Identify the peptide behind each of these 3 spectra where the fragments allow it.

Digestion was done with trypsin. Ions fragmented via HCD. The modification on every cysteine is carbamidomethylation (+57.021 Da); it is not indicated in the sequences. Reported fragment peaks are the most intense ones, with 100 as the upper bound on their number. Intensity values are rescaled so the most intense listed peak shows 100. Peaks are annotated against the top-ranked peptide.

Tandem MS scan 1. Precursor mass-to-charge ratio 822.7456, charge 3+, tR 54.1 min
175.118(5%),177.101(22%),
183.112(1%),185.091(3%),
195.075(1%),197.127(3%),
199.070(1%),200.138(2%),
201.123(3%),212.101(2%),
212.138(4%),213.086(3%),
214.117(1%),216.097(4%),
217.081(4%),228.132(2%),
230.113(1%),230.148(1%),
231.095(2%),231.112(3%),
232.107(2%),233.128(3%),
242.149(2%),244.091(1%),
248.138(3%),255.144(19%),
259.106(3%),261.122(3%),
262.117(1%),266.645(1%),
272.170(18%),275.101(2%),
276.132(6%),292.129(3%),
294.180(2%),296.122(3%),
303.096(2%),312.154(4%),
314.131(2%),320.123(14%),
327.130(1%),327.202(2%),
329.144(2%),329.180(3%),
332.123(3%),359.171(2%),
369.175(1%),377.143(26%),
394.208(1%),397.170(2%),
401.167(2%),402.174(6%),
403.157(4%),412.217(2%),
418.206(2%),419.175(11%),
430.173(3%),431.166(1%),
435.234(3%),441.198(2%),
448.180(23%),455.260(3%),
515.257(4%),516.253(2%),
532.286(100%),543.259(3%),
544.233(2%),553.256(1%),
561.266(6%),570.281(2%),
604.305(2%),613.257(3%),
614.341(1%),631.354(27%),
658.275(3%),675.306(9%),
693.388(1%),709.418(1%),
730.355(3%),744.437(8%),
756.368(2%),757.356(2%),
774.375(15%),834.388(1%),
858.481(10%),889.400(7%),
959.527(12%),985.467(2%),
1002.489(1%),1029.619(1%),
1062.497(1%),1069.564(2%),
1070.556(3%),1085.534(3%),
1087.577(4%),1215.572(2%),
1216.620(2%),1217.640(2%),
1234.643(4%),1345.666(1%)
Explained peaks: none
Peptide candidates: unknown
Observed mass: 2465.215 Da

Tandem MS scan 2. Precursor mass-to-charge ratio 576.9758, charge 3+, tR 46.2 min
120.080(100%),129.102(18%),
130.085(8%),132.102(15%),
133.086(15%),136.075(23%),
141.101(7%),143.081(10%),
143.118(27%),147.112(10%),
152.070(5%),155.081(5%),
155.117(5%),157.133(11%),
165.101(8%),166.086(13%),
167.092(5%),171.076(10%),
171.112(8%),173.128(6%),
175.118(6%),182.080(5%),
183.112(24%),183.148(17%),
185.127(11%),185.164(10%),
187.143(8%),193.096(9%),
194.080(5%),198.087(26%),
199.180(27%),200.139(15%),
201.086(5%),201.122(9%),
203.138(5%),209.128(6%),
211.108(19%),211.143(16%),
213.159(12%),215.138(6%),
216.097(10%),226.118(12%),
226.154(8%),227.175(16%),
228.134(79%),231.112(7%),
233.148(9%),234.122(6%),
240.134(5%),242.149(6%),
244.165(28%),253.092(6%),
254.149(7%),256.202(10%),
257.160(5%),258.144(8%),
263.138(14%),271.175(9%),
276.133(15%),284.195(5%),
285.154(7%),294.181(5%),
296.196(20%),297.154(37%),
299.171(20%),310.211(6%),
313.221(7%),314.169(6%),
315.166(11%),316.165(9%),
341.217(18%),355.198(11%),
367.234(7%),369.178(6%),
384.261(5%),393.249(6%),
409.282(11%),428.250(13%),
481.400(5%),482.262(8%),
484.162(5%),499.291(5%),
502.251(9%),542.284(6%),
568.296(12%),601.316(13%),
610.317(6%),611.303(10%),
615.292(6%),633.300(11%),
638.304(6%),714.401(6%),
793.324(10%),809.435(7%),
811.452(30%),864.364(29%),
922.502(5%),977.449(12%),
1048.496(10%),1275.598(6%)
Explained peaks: none
Peptide candidates: no peptide assigned
Observed mass: 1727.906 Da

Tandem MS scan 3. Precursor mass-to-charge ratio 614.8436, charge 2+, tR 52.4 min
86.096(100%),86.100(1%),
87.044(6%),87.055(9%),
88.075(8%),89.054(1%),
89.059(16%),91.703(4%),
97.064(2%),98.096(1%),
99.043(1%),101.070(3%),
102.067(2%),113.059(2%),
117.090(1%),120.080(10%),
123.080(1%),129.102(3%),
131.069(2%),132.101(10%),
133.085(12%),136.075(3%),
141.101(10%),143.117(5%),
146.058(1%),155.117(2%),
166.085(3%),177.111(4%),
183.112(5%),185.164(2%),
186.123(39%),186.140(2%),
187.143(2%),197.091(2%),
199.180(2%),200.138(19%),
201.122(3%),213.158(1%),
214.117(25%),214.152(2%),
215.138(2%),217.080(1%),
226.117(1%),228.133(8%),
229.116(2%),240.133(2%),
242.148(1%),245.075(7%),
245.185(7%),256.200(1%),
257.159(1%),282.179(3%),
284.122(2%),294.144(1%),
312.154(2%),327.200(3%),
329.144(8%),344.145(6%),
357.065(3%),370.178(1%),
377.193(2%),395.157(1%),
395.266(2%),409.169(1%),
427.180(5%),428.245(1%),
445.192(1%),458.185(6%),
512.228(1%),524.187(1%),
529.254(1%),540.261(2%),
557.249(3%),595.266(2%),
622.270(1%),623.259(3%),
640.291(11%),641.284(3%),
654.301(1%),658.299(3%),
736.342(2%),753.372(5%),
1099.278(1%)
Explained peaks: none
Peptide candidates: none found
Observed mass: 1227.673 Da